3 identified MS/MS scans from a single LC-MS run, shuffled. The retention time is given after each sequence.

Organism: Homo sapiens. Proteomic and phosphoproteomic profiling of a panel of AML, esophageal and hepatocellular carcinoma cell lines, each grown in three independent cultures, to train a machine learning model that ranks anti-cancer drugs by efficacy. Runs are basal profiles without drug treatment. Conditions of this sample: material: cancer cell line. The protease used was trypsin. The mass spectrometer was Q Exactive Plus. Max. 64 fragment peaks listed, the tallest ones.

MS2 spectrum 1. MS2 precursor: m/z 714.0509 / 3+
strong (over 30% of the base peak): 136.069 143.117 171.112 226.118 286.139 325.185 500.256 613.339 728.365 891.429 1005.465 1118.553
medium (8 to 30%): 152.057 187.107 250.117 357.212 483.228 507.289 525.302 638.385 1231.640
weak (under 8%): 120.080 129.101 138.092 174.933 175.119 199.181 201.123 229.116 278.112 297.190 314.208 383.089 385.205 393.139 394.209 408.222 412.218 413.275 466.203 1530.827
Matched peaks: 613.339 -> y5 | 500.256 -> y4 | 286.139 -> b3 | 226.118 -> internal PQ | 728.365 -> y6 | 1005.465 -> y8 | 171.112 -> b2 | 891.429 -> y7 | 325.185 -> internal VPQ | 143.117 -> a2 | 1118.553 -> y9 | 638.385 -> internal PQVSLI | 357.212 -> a4 | 1231.640 -> y10 | 187.107 -> internal VS | 250.117 -> internal NY-CO | 483.228 -> y4-NH3 | 525.302 -> internal PQVSL | 1530.827 -> y13 | 201.123 -> internal SL | 385.205 -> b4 | 314.208 -> internal SLI | 412.218 -> internal PQVS | 175.119 -> y1 | 413.275 -> internal VSLI | 393.139 -> internal NYD | 229.116 -> internal LD | 278.112 -> internal NY
Peptide call: GLDVPQVSLIINYDLPNNR
Match confidence: near certain, 99%
Eluted at 67.5 min

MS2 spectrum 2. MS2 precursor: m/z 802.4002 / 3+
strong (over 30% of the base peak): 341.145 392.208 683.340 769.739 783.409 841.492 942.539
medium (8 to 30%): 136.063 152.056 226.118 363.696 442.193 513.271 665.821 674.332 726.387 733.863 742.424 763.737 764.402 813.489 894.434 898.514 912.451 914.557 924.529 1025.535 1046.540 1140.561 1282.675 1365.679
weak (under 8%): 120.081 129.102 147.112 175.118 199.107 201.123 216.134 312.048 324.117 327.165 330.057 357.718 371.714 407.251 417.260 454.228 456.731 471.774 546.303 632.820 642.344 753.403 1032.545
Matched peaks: 769.739 -> prec-H3PO4 3+ | 942.539 -> b8 | 683.340 -> y13-H3PO4 2+ | 783.409 -> y8-H3PO4 | 841.492 -> b7 | 341.145 -> internal PQD | 392.208 -> y8-H3PO4 2+ | 912.451 -> y9-H3PO4 | 1365.679 -> y13-H3PO4 | 1282.675 -> b11 | 742.424 -> b6 | 924.529 -> b8-H2O | 1140.561 -> y11-H3PO4 | 513.271 -> y10-H3PO4 2+ | 726.387 -> y7-H3PO4 | 1025.535 -> y10-H3PO4 | 733.863 -> y14-H3PO4 2+ | 226.118 -> internal PQ | 1046.540 -> b19 2+ | 442.193 -> internal TPQD | 363.696 -> y7-H3PO4 2+ | 546.303 -> b4 | 129.102 -> y1-H2O | 456.731 -> y9-H3PO4 2+ | 216.134 -> y2-H3PO4 | 471.774 -> b8 2+ | 201.123 -> internal VT | 417.260 -> b3 | 199.107 -> internal TP | 327.165 -> internal TPQ | 120.081 -> immonium F | 371.714 -> b6 2+ | 454.228 -> internal PQDL | 147.112 -> y1
Peptide call: FLREPVVTPQDLEGPGRAES(+79.97)K
Match confidence: near certain, 99%
Eluted at 47.7 min

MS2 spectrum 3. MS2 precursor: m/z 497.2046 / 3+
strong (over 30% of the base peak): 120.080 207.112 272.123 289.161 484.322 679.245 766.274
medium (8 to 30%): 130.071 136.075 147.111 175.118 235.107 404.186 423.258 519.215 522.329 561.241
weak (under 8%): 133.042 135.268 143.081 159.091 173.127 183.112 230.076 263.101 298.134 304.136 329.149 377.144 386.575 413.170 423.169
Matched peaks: 120.080 -> immonium F | 207.112 -> a2 | 289.161 -> y2 | 766.274 -> y6 | 679.245 -> y5 | 235.107 -> b2 | 175.118 -> y1 | 404.186 -> y3 | 519.215 -> y4 | 377.144 -> internal FDN | 133.042 -> immonium C(cam) | 263.101 -> internal FD | 230.076 -> internal DN
Peptide call: SFFDNISC(+57.02)DDNR
Match confidence: near certain, 99%
Eluted at 50.5 min